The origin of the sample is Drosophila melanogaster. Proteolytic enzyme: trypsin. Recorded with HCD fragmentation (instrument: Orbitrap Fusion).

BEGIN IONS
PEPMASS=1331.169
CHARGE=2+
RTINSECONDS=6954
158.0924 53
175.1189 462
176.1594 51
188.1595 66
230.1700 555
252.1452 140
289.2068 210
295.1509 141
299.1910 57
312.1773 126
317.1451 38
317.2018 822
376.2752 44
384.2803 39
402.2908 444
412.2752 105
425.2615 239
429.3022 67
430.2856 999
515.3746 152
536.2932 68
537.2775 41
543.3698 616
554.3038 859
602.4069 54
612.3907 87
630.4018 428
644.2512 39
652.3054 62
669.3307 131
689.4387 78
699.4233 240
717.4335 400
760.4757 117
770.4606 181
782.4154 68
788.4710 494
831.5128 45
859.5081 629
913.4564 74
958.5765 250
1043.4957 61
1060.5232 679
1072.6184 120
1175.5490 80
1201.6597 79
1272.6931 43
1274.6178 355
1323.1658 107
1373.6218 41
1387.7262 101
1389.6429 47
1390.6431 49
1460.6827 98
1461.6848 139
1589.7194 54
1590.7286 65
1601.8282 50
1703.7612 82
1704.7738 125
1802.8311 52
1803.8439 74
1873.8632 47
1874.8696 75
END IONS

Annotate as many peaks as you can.
158.0924 (y1-NH3) | 175.1189 (y1) | 230.1700 (whole tag) | 289.2068 (a1) | 295.1509 (y2-NH3) | 312.1773 (y2) | 317.1451 (internal-SSAA) | 317.2018 (b1) | 402.2908 (a2) | 412.2752 (b2-H2O) | 425.2615 (y3) | 430.2856 (b2) | 515.3746 (a3) | 536.2932 (y4-H2O) | 537.2775 (y4-NH3) | 543.3698 (b3) | 554.3038 (y4) | 602.4069 (a4) | 612.3907 (b4-H2O) | 630.4018 (b4) | 652.3054 (y5-NH3) | 669.3307 (y5) | 689.4387 (a5) | 699.4233 (b5-H2O) | 717.4335 (b5) | 760.4757 (a6) | 770.4606 (b6-H2O) | 782.4154 (y6) | 788.4710 (b6) | 831.5128 (a7) | 859.5081 (b7) | 913.4564 (y7) | 958.5765 (b8) | 1043.4957 (y8-NH3) | 1060.5232 (y8) | 1072.6184 (b9) | 1175.5490 (y9) | 1201.6597 (b10) | 1272.6931 (b11) | 1274.6178 (y10) | 1387.7262 (b12) | 1389.6429 (y11) | 1390.6431 (y11 isotope) | 1460.6827 (y12) | 1461.6848 (y12 isotope) | 1589.7194 (y13) | 1590.7286 (y13 isotope) | 1601.8282 (b14) | 1703.7612 (y14) | 1704.7738 (y14 isotope) | 1802.8311 (y15) | 1803.8439 (y15 isotope) | 1873.8632 (y16) | 1874.8696 (y16 isotope)

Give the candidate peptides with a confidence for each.
1. [+229.1629]-SIISSAAVNEADVDFMLDEIHR (0.99)